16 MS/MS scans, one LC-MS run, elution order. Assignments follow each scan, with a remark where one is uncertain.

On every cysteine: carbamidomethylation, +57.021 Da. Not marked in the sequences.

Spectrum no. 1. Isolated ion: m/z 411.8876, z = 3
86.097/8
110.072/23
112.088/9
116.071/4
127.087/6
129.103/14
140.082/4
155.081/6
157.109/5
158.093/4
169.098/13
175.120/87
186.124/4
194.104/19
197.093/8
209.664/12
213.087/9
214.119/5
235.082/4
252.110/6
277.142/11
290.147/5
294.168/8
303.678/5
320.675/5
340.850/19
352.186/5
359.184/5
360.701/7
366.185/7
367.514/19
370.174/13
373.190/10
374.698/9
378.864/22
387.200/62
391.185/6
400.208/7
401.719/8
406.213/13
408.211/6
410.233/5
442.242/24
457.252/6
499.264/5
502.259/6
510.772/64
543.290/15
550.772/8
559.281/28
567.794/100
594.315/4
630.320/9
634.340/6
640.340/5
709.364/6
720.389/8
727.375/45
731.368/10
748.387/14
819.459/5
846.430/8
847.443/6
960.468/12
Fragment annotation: y1 +R at 175.120, y2 +D at 290.147, y3 +P at 387.200, y3^2+ at 194.104, y5 +GV at 543.290, y6 +P at 640.340, y6^2+ at 320.675, y10^2+ at 567.794, y10^3+ at 378.864, b4 at 457.252, b5 +H at 594.315, b7 +PG at 748.387, b7^2+ at 374.698, y1-18 at 157.109, y1-17 at 158.093, y3-17 at 370.174, y10-17^2+ at 559.281, b2-18 at 169.098, b7-17 at 731.368, b7-17^2+ at 366.185, a7 at 720.389, precursor-17^3+ at 406.213, int PG-28 at 127.087, int PG at 155.081, int PD at 213.087, int RH at 294.168, int NRH at 408.211, imm(H) at 110.072, imm(R-17) at 112.088
Best candidate: VSNRHPGVPDR [0.70] / VNSRHPGVPDR [0.05] / something else [0.25]
Neutral mass: 1232.641 Da

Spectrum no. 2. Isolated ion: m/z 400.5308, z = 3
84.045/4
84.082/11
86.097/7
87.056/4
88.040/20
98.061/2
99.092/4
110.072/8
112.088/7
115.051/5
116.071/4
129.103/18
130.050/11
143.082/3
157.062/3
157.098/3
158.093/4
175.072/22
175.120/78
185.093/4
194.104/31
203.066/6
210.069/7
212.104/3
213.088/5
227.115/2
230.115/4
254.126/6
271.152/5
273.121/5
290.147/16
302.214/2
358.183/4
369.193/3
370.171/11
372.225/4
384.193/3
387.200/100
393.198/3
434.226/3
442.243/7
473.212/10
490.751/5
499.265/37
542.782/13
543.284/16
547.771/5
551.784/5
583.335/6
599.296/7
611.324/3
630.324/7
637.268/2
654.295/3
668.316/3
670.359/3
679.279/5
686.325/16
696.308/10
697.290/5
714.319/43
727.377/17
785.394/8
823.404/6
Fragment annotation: y1 +R at 175.120, y2 +D at 290.147, y3 +P at 387.200, y3^2+ at 194.104, y6 +SGV at 630.324, y7 +P at 727.377, y8^2+ +R at 442.243, y9^2+ +N at 499.265, y10^2+ +S at 542.782, b2 +DS at 203.066, b4 +NR at 473.212, b7 +PSG at 714.319, y1-17 at 158.093, y2-17 at 273.121, y3-18 at 369.193, y3-17 at 370.171, y9-17^2+ at 490.751, b7-18 at 696.308, b7-17 at 697.290, a1 at 88.040, a2 at 175.072, a7 at 686.325, int GV-28 at 129.103, int GV at 157.098, int PS at 185.093, int PD at 213.088, int NR at 271.152, int SNR at 358.183, imm(N) at 87.056, imm(R-17) at 112.088, y10^2+ M+1 at 543.284
Best candidate: DSNRPSGVPDR [0.75] / something else [0.25]
Neutral mass: 1198.571 Da

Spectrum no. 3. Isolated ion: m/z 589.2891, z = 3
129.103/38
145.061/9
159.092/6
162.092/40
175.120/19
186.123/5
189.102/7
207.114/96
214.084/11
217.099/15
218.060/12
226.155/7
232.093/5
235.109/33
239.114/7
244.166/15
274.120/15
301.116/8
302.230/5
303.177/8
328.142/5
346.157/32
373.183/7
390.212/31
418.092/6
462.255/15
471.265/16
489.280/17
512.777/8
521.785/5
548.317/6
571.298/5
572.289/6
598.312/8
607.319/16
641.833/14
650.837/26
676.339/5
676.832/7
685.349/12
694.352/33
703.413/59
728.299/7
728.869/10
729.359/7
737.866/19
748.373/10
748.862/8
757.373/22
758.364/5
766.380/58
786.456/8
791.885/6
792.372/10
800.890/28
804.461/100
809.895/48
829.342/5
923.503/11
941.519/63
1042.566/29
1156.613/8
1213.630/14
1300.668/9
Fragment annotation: y1 +R at 175.120, y3 +GA at 303.177, y4 +S at 390.212, y5 +V at 489.280, y7 +LT at 703.413, y8 +T at 804.461, y9 +H at 941.519, y9^2+ at 471.265, y10 +T at 1042.566, y10^2+ at 521.785, y11 +N at 1156.613, y12 +G at 1213.630, y12^2+ at 607.319, y13 +S at 1300.668, y13^2+ at 650.837, y14^2+ +S at 694.352, y15^2+ +S at 737.866, y16^2+ +G at 766.380, y17^2+ +S at 809.895, b2 +FS at 235.109, y4-17 at 373.183, y8-18 at 786.456, y9-18 at 923.503, y9-18^2+ at 462.255, y10-18^2+ at 512.777, y12-18^2+ at 598.312, y13-18^2+ at 641.833, y14-18^2+ at 685.349, y15-18^2+ at 728.869, y15-17^2+ at 729.359, y16-18^2+ at 757.373, y17-18^2+ at 800.890, b2-18 at 217.099, b3-18 at 274.120, a2 at 207.114, int SG at 145.061, int SGS-18 at 214.084, int SGS at 232.093, int TH at 239.114
Best candidate: FSGSSSGNTHTLTVSGAR [0.75] / something else [0.25]
Neutral mass: 1764.845 Da

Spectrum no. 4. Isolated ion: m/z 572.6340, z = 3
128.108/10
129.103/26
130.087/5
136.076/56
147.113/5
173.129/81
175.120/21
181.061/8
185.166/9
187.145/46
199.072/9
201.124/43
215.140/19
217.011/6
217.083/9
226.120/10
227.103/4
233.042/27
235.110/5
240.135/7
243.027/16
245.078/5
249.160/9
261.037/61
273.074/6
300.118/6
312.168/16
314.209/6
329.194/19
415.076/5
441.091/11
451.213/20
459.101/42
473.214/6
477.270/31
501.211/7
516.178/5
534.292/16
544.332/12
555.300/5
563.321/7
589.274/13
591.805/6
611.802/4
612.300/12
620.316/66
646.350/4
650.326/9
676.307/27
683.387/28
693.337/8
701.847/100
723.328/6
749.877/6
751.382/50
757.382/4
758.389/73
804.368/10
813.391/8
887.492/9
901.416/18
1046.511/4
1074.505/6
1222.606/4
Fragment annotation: y1 +R at 175.120, y3 +PG at 329.194, y7 at 683.387, y11^2+ at 591.805, y12^2+ +G at 620.316, y13^2+ +Y at 701.847, y14^2+ +V at 751.382, b2 +TI at 215.140, b3 +V at 314.209, b4 +Y at 477.270, b5 +G at 534.292, y3-17 at 312.168, y12-17 at 1222.606, y12-17^2+ at 611.802, y13-17^2+ at 693.337, a2 at 187.145, imm(Y) at 136.076
Best candidate: TIVYGDNNRPSGIPGR [0.40] / something else [0.60]
Neutral mass: 1714.880 Da

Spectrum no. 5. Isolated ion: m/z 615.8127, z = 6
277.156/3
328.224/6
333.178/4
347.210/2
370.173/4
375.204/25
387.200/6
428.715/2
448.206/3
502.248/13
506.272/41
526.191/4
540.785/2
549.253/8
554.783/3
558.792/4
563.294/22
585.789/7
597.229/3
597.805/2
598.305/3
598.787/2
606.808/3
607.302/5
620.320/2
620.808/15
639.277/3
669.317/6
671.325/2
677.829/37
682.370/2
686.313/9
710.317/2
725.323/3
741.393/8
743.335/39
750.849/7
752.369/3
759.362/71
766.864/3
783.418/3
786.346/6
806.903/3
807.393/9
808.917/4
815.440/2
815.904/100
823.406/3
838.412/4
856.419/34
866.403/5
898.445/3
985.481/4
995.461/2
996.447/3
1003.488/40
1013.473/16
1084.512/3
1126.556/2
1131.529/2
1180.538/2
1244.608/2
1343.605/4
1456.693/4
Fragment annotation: -
Best candidate: not identified
Neutral mass: 3688.833 Da

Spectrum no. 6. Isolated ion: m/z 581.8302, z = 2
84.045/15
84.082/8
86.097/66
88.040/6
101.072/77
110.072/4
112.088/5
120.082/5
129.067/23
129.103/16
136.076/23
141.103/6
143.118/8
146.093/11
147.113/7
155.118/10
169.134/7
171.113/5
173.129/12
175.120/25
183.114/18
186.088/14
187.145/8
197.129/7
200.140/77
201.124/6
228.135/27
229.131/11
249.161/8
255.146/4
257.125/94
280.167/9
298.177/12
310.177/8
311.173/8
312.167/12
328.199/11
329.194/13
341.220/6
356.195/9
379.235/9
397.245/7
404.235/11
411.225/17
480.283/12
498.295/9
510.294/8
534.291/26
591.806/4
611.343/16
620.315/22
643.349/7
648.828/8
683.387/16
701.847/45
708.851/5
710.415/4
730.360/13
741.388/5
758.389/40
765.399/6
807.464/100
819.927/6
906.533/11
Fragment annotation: y1 +K at 147.113, y2 +Y at 310.177, y3 +T at 411.225, y4 +V at 510.294, y5 +T at 611.343, y6 +V at 710.415, y7 +P at 807.464, y7^2+ at 404.235, y8 +V at 906.533, b2 +AG at 129.067, b3 +Q at 257.125, b4 +V at 356.195, y1-18 at 129.103, a2 at 101.072, a3 at 229.131, a4 at 328.199, int PVT-18 at 280.167, int PVT at 298.177, int VPVT at 397.245, int PVTVT at 498.295, imm(Q-17) at 84.045, imm(K-17) at 84.082, imm(Y) at 136.076
Best candidate: AGQVPVTVTYK [0.75] / something else [0.25]
Neutral mass: 1161.646 Da

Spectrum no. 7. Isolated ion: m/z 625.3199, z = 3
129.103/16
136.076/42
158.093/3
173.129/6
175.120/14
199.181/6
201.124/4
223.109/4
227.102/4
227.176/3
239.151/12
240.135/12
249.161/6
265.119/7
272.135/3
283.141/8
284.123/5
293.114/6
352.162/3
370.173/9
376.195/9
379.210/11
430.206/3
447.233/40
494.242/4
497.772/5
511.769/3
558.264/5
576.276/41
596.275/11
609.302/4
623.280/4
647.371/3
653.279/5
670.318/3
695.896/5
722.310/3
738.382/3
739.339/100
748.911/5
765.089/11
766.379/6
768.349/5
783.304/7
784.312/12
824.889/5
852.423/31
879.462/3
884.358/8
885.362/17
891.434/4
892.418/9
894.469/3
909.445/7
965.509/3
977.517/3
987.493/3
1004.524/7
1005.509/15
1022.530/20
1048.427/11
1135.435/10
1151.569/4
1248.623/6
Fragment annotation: y1 +R at 175.120, y3 +SN at 376.195, y4 +A at 447.233, y5 +E at 576.276, y6 +Y at 739.339, y6^2+ at 370.173, y8 +LI at 965.509, y10 +EG at 1151.569, y11 +P at 1248.623, b8 at 852.423, b9 +G at 909.445, b10 +L at 1022.530, b10^2+ at 511.769, y1-17 at 158.093, y2-17 at 272.135, y4-17 at 430.206, y5-18 at 558.264, y6-17 at 722.310, b2-18 at 239.151, b2-17 at 240.135, b6-17 at 609.302, b9-18 at 891.434, b9-17 at 892.418, b10-18 at 1004.524, b10-17 at 1005.509, int LI-28 at 199.181, int PE at 227.102, int LI at 227.176, int YE-28 at 265.119, int PGQ at 283.141, int PEG at 284.123, int YE at 293.114, imm(Y) at 136.076
Best candidate: QKPGQSPEGLIYEASNR [0.75] / something else [0.25]
Neutral mass: 1872.938 Da

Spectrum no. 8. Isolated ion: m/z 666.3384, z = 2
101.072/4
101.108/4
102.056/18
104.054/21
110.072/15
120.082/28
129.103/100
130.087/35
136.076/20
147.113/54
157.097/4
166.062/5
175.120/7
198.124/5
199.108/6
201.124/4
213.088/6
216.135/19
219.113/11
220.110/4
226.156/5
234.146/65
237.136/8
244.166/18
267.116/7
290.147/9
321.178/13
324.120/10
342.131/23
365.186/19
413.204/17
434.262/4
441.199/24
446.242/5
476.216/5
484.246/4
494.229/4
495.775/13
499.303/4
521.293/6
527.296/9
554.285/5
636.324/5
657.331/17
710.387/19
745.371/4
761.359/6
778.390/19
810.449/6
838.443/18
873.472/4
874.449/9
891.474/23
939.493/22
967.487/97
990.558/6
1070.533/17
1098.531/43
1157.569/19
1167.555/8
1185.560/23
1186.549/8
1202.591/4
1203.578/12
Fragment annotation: y1 +K at 147.113, y2 +S at 234.146, y3 +M at 365.186, y4 +E at 494.229, y6 +RQ at 778.390, y7 +L at 891.474, y7^2+ at 446.242, y8^2+ +V at 495.775, b2 +ET(-h2o) at 213.088, b3 +E at 342.131, b4 +V at 441.199, b5 +L at 554.285, b6 +R at 710.387, b7 +Q at 838.443, b8 +E at 967.487, b8^2+ at 484.246, b9 +M at 1098.531, b10 +S at 1185.560, y1-18 at 129.103, y1-17 at 130.087, y2-18 at 216.135, y4-18 at 476.216, y6-17 at 761.359, y7-18 at 873.472, y7-17 at 874.449, b3-18 at 324.120, b10-18 at 1167.555, a1 at 102.056, a4 at 413.204, a7 at 810.449, a8 at 939.493, a9 at 1070.533, a10 at 1157.569, precursor-18^2+ at 657.331, int LRQE at 527.296, imm(Q) at 101.072, imm(K) at 101.108, imm(M) at 104.054
Best candidate: ET(-h2o)EVLRQEMSK [0.35] / ETE(-h2o)VLRQEMSK [0.30] / E(-h2o)TEVLRQEMSK [0.20]
Neutral mass: 1330.662 Da

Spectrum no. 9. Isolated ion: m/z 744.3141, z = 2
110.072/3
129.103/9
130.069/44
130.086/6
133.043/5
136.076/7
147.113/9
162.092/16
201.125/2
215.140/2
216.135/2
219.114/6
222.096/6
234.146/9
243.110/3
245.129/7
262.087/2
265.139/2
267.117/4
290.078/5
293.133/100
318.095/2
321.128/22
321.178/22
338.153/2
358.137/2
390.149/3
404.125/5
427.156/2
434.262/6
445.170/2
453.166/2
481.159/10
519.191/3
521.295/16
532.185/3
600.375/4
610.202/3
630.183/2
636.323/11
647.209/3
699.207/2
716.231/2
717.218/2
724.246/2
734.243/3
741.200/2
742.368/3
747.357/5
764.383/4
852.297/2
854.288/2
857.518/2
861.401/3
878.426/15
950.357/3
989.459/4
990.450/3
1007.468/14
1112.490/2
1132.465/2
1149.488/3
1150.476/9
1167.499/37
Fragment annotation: y1 +K at 147.113, y2 +S at 234.146, y3 +S at 321.178, y4 +I at 434.262, y5 +S at 521.295, y6 +D at 636.323, y7 +Q at 764.383, y8 +N at 878.426, y9 +E at 1007.468, y10 +C at 1167.499, b2 +(+26)-YM at 321.128, b3 +C at 481.159, b4 +E at 610.202, b5 +N at 724.246, b6 +Q at 852.297, y1-18 at 129.103, y1-17 at 130.086, y2-18 at 216.135, y7-17 at 747.357, y8-17 at 861.401, y9-18 at 989.459, y9-17 at 990.450, y10-18 at 1149.488, y10-17 at 1150.476, a1 at 162.092, a2 at 293.133, a3 at 453.166, int SI at 201.125, int NQ at 243.110, int NQD at 358.137, int CEN at 404.125, int NQDS at 445.170, int CENQ at 532.185, imm(C(cam)) at 133.043, imm(Y) at 136.076
Best candidate: (+26)-YMCENQDSISSK [0.70] / something else [0.30]
Neutral mass: 1486.614 Da

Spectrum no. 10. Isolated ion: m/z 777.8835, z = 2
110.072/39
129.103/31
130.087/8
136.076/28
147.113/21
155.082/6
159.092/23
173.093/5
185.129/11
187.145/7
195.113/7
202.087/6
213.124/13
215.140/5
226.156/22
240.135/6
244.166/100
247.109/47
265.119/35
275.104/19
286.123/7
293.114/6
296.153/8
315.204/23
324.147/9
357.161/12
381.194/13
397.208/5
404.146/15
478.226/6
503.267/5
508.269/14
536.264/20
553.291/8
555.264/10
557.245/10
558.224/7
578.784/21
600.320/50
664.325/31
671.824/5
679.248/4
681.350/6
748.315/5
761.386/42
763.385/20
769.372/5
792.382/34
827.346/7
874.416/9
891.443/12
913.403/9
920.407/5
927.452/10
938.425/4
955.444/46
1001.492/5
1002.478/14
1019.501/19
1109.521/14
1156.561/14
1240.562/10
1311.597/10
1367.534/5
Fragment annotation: y1 +K at 147.113, y2 +P at 244.166, y3 +A at 315.204, y5 +GM at 503.267, y6 +P at 600.320, y7 +Y at 763.385, y8 +Q at 891.443, y9 +Q at 1019.501, y10 +H at 1156.561, y10^2+ at 578.784, y11^2+ +W at 671.824, b2 +(+26)-VS at 213.124, b4 +WH at 536.264, b5 +Q at 664.325, b6 +Q at 792.382, b7 +Y at 955.444, b7^2+ at 478.226, b9 +PG at 1109.521, b9^2+ at 555.264, b10 +M at 1240.562, b11 +A at 1311.597, y1-18 at 129.103, y1-17 at 130.087, y2-18 at 226.156, y8-17 at 874.416, y9-17 at 1002.478, b2-18 at 195.113, b3-18 at 381.194, b7-17 at 938.425, a2 at 185.129, a4 at 508.269, a7 at 927.452, precursor-17^2+ at 769.372, int PG at 155.082, int PGM at 286.123, int WH-28 at 296.153, int WH at 324.147, int PGMA at 357.161, int HQQY at 557.245, imm(H) at 110.072, imm(Y) at 136.076, imm(W) at 159.092
Best candidate: (+26)-VSWHQQYPGMAPK [0.70] / something else [0.30]
Neutral mass: 1553.752 Da

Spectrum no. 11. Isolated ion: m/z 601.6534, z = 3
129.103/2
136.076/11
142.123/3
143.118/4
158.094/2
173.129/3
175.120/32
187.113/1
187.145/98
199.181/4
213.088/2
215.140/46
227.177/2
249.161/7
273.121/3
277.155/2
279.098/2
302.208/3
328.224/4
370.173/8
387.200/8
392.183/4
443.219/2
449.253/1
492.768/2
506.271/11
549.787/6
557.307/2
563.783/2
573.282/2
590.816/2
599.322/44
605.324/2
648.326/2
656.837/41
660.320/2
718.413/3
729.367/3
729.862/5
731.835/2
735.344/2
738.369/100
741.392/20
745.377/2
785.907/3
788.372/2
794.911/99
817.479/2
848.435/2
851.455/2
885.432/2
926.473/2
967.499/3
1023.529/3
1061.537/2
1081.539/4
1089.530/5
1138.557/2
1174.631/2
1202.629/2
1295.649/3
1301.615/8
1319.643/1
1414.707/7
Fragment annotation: y1 +R at 175.120, y3 +PD at 387.200, y5 +GI at 557.307, y7 +PS at 741.392, y8^2+ +R at 449.253, y9^2+ +S at 492.768, y10^2+ +N at 549.787, y11^2+ +V at 599.322, y12^2+ +D at 656.837, y13^2+ +Y at 738.369, y14^2+ +I at 794.911, y15^2+ +L at 851.455, b2 +TL at 215.140, b3 +I at 328.224, y1-17 at 158.094, y2-17 at 273.121, y3-17 at 370.173, y9-17 at 967.499, y10-17 at 1081.539, y12-17 at 1295.649, y12-17^2+ at 648.326, y13-18^2+ at 729.367, y13-17^2+ at 729.862, y14-18^2+ at 785.907, a2 at 187.145, int LI-28 at 199.181, int PD at 213.088, int LI at 227.177, int IY-28 at 249.161, int IY at 277.155, int YD at 279.098, int IYD at 392.183, imm(Y) at 136.076
Best candidate: TLIYDVNSRPSGIPDR [0.75] / something else [0.25]
Neutral mass: 1801.938 Da

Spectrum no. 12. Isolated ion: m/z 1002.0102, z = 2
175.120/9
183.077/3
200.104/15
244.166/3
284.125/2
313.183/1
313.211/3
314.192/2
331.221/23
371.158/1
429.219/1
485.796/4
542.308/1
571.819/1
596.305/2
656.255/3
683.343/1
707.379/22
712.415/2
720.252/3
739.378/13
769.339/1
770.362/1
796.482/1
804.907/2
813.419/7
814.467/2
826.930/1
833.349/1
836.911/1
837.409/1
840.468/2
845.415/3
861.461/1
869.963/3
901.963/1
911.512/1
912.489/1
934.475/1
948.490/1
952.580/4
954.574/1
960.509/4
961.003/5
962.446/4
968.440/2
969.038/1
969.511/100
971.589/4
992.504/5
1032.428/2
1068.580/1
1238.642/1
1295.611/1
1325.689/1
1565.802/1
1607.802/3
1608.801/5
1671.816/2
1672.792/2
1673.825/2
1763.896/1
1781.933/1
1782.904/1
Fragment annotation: y1 +R at 175.120, y2 +R at 331.221, y13^2+ at 739.378, y15^2+ +PD at 845.415, y16^2+ +L at 901.963, b2 +AQ at 200.104, b3 +L at 313.183, b6 +PDA at 596.305, b7 +S at 683.343, b8 +S at 770.362, b10 +M(ox)D at 1032.428, b16 at 1671.816, y2-18 at 313.211, y2-17 at 314.192, y3-17 at 429.219, y4-17 at 542.308, y6-17 at 712.415, y7-17 at 840.468, y8-18 at 952.580, y9-17 at 1068.580, y13-64^2+ at 707.379, y15-17 at 1672.792, y15-64^2+ at 813.419, y15-17^2+ at 836.911, y16-64^2+ at 869.963, b2-17 at 183.077, b10-64 at 968.440, b16-64 at 1607.802, b17-64 at 1763.896, precursor-64^2+ at 969.511, precursor-18^2+ at 992.504, int PDA at 284.125, int PDAS at 371.158, y15-17^2+ M+1 at 837.409, b16-64 M+1 at 1608.801
Best candidate: AQLPDASSM(ox)DLQGLIDRR picked at isotope +1 [0.99]
Modified residues: oxidation on M9 | Cleavages seen: 9 of 17 | Neutral mass: 2002.006 Da (M+1 peak)

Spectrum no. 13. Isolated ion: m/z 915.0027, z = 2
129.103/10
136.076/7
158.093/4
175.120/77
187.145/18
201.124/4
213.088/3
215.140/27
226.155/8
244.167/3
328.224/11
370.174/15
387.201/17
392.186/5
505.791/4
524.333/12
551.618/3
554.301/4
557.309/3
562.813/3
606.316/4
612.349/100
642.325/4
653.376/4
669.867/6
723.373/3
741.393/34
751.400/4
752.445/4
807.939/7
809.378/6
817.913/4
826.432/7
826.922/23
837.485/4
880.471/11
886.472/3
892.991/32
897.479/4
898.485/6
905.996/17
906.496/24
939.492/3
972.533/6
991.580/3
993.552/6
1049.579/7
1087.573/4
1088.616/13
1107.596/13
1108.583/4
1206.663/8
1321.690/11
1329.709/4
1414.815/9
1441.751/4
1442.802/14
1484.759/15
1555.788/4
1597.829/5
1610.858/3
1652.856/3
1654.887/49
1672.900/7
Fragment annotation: y1 +R at 175.120, y3 +PD at 387.201, y5 +GI at 557.309, y7 +PS at 741.393, y9^2+ +LR at 505.791, y10^2+ +N at 562.813, y11^2+ +V at 612.349, y12^2+ +D at 669.867, y13^2+ +Y at 751.400, y14^2+ +I at 807.939, b2 +TL at 215.140, b3 +I at 328.224, b5 +YD at 606.316, b9 at 1088.616, b12 +PSG at 1329.709, b13 +I at 1442.802, b15 +PD at 1654.887, y1-17 at 158.093, y3-17 at 370.174, y7-18 at 723.373, y8-17 at 880.471, y9-17 at 993.552, y10-17 at 1107.596, y10-17^2+ at 554.301, y11-17 at 1206.663, y12-17 at 1321.690, y13-17 at 1484.759, y14-17 at 1597.829, a2 at 187.145, a13 at 1414.815, precursor-18^2+ at 905.996, precursor-17^2+ at 906.496, int PD at 213.088, int IYD at 392.186, imm(Y) at 136.076
Best candidate: TLIYDVNLRPSGIPDR [0.75] / something else [0.25]
Neutral mass: 1827.991 Da

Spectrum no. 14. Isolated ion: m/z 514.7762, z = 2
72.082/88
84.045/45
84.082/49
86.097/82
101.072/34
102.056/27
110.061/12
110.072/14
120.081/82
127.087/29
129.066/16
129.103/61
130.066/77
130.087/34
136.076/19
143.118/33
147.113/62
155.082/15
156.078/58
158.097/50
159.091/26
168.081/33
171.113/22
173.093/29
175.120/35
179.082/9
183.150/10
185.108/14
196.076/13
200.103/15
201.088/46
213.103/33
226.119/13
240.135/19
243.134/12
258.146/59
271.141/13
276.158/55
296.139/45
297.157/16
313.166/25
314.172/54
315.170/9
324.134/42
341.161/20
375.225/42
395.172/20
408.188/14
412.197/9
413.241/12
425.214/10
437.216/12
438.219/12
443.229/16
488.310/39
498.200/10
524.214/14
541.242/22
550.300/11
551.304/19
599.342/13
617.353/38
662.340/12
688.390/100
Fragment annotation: y1 +K at 147.113, y2 +E at 276.158, y3 +V at 375.225, y4 +L at 488.310, y5 +E at 617.353, y6 +A at 688.390, b1 +(+26)-Q at 155.082, b2 +W at 341.161, b3 +A at 412.197, b4 +E at 541.242, y1-18 at 129.103, y1-17 at 130.087, y2-18 at 258.146, y5-18 at 599.342, b2-17 at 324.134, b3-17 at 395.172, b4-17 at 524.214, a1 at 127.087, a2 at 313.166, int AE-28 at 173.093, int AE at 201.088, int EL at 243.134, int AEL at 314.172, int AELV at 413.241, imm(V) at 72.082, imm(E-18) at 84.045, imm(K-17) at 84.082, imm(L/I) at 86.097, imm(Q) at 101.072, imm(E) at 102.056, imm(W) at 159.091
Best candidate: (+26)-QWAELVEK [0.85] / something else [0.15]
Modified residues: an acetaldehyde adduct on the N-terminus | Cleavages seen: 7 of 7 | Neutral mass: 1027.538 Da

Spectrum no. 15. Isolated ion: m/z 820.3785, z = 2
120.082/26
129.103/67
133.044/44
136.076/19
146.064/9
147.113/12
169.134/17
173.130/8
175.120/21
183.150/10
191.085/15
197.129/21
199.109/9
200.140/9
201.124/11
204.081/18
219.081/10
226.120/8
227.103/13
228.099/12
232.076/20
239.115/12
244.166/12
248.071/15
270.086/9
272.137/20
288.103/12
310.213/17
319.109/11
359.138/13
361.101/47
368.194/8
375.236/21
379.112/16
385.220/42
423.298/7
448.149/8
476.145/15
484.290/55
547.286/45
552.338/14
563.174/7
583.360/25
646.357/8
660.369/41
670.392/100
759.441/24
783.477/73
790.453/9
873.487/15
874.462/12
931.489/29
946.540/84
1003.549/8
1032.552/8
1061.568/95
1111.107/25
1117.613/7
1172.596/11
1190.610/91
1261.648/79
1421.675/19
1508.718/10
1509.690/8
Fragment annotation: y1 +R at 175.120, y2 +N(-nh3) at 272.137, y3 +L at 385.220, y4 +V at 484.290, y5 +V at 583.360, y6 +S at 670.392, y7 +L at 783.477, y8 +Y at 946.540, y9 +D at 1061.568, y10 +E at 1190.610, y11 +A at 1261.648, y12 +C at 1421.675, y13 +S at 1508.718, b2 +MS at 219.081, b3 +C at 379.112, y3-17 at 368.194, y10-18 at 1172.596, b3-18 at 361.101, a2 at 191.085, int LS-28 at 173.130, int LS at 201.124, int CA-28 at 204.081, int CA at 232.076, int SC at 248.071, int SCA at 319.109, int SCAE at 448.149, int CAED at 476.145, imm(C(cam)) at 133.044, imm(Y) at 136.076
Best candidate: MSCAEDYLSVVLN(-nh3)R [0.75] / something else [0.25]
Neutral mass: 1638.742 Da

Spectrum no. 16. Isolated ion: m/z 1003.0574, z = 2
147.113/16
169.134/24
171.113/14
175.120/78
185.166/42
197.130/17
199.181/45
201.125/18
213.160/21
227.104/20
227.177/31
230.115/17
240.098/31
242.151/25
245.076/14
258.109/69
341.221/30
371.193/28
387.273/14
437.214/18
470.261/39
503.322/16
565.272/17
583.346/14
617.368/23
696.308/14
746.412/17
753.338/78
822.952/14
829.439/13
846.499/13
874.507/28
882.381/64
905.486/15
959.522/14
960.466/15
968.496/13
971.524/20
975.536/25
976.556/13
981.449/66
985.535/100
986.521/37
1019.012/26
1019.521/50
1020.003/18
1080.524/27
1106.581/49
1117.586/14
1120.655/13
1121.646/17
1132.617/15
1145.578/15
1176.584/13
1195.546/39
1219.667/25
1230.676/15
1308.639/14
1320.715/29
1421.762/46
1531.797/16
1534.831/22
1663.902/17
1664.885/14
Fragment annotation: y1 +K at 147.113, y4 +KEV at 503.322, y7 +ETL at 846.499, y8 +E at 975.536, y9 +M at 1106.581, y10 +L at 1219.667, y11 +T at 1320.715, y12 +T at 1421.762, y13 +L at 1534.831, y14 +E at 1663.902, b2 +VI at 213.160, b3 +Q at 341.221, b4 +E at 470.261, b5 +L at 583.346, a2 at 185.166, int IQE at 371.193
Best candidate: VIQELTTLMEETLKEVK picked at isotope +1 [0.99]
Modified residues: none | Cleavages seen: 11 of 16 | Neutral mass: 2004.100 Da (M+1 peak)

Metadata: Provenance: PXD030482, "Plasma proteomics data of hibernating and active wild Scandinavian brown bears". The origin of the sample is Ursus arctos arctos. Plasma proteomics of wild subadult Scandinavian brown bears sampled during hibernation (winter) and in the active state (summer). Paired winter and summer samples from the same bears allow identification of proteins linked to hibernation physiology. Sample details: material: blood plasma (EDTA); extract: 50K MWCO filter permeate. Protein digestion was performed with trypsin. Data were collected with HCD fragmentation on Q Exactive HF.